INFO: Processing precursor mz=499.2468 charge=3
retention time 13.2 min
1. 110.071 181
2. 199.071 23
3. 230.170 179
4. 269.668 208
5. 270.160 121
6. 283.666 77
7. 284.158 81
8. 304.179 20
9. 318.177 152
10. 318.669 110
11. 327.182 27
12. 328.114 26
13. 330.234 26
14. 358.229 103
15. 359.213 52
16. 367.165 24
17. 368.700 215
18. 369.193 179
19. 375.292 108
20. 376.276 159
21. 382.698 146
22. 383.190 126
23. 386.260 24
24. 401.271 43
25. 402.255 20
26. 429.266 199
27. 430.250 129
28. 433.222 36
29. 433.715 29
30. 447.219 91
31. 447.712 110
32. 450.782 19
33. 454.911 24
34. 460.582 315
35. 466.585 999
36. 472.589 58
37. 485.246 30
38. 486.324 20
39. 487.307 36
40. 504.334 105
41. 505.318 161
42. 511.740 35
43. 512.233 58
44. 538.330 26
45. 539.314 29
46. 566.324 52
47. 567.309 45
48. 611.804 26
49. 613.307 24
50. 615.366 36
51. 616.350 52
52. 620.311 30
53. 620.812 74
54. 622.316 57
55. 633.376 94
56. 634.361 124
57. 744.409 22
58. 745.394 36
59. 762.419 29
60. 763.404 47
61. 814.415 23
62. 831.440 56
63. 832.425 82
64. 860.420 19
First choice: (tmt)-QAHS(ph)EEEK(tmt)
Probability: 99%
Other contenders: none
Formula: C54[13C]8H101N14[15N]2O24P
Calculated mass: 1494.7121 Da
Matched intensity: 52%
Backbone bonds with an ion: 7 of 7
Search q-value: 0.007
Protein: Histidine-rich calcium-binding protein (Hrc, Q9WVE4)
Stretches of unproven order: none
Marked peaks: 110.071 Imm-H, 230.170 tag ion, 283.666 b3++, 318.177 b4-H3PO4++, 330.234 a1+, 358.229 b1+, 367.165 b4++, 376.276 y1+, 382.698 b5-H3PO4++, 401.271 a2+, 429.266 b2+, 447.219 b6-H3PO4++, 466.585 precursor-H3PO4+++, 485.246 y6-H3PO4++, 487.307 y2-H2O+, 505.318 y2+, 511.740 b7-H3PO4++, 538.330 a3+, 566.324 b3+, 616.350 y3-H2O+, 634.361 y3+, 745.394 y4-H2O+, 763.404 y4+, 832.425 y5-H3PO4+

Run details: The specimen is from Mus musculus. Experimental condition: strain: C57BL/6J; material: quadriceps muscle; extract: TiO2 phosphopeptide enrichment (acetyl-lysine flow-through); sex: male; mixed groups: young, aged, aged + Corylin, pooled reference. Digestion was done with trypsin. Spectra were acquired on Orbitrap Fusion Lumos.